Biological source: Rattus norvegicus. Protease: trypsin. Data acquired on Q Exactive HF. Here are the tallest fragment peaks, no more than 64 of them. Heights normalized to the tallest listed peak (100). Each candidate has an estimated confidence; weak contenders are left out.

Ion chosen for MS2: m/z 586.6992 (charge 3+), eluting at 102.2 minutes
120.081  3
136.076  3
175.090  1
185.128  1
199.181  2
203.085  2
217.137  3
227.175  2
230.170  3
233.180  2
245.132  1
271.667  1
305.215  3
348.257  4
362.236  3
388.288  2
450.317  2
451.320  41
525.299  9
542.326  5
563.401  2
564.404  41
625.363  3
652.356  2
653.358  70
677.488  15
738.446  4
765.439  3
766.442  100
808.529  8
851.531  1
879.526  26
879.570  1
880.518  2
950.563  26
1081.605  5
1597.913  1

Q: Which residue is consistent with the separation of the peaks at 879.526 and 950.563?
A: The gap is 71.037, which matches alanine (A), residue mass 71.037.

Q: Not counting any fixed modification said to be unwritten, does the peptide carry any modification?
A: Yes, it bears a TMTpro tag on the N-terminus and a TMTpro tag on K10.

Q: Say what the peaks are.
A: {"y1 +K[TMTpro]": 451.32, "y2 +L": 564.40, "y3 +L": 677.49, "y4 +M": 808.53, "y5 +A": 879.57, "b1 +[TMTpro]-G": 362.24, "b2 +Y": 525.30, "b3 +Q": 653.36, "b4 +L": 766.44, "b5 +L": 879.53, "b6 +A": 950.56, "b7 +M": 1081.61, "a3": 625.36, "a4": 738.45, "a5": 851.53, "internal AM-CO": 175.09, "internal LA": 185.13, "internal LL-CO": 199.18, "internal AM": 203.09, "internal ML-CO": 217.14, "internal LL": 227.18, "internal ML": 245.13, "immonium Y": 136.08, "tag ion": 305.22}

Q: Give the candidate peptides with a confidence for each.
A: [TMTpro]-GYQLLAMLLK[TMTpro] (prob. 99%)